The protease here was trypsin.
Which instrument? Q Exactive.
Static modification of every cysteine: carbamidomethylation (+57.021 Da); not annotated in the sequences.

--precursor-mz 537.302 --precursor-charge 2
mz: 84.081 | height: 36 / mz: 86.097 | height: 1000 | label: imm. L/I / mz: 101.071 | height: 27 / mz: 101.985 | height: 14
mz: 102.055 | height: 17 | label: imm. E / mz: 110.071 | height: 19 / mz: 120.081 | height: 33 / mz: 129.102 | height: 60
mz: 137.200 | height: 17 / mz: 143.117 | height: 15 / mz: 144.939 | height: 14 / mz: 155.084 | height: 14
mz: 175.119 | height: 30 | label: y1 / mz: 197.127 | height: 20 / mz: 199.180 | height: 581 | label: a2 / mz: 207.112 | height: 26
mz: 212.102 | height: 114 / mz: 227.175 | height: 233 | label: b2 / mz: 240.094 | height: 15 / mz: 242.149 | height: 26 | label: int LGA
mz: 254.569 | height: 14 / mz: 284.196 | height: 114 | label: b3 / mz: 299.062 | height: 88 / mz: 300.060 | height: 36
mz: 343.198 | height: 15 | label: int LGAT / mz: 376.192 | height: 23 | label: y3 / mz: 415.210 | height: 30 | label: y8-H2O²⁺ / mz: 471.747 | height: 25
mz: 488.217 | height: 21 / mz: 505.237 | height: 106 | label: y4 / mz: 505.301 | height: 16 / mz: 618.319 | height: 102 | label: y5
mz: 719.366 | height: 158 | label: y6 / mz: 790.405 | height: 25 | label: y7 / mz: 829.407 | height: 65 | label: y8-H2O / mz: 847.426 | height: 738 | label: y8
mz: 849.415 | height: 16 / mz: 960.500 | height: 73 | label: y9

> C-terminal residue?
Arginine (R)

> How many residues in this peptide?
10 residues long.

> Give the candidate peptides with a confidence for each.
ILGATIENSR
Probability correct: 99%

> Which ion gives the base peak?
The ion observed at m/z 86.097 is imm. L/I. It represents the immonium ion of leucine or isoleucine.

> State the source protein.
Keratin, type I cytoskeletal 19 (KRT19, P08727), residues 141 to 150.

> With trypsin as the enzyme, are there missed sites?
No site was missed.

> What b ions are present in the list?
b2 and b3.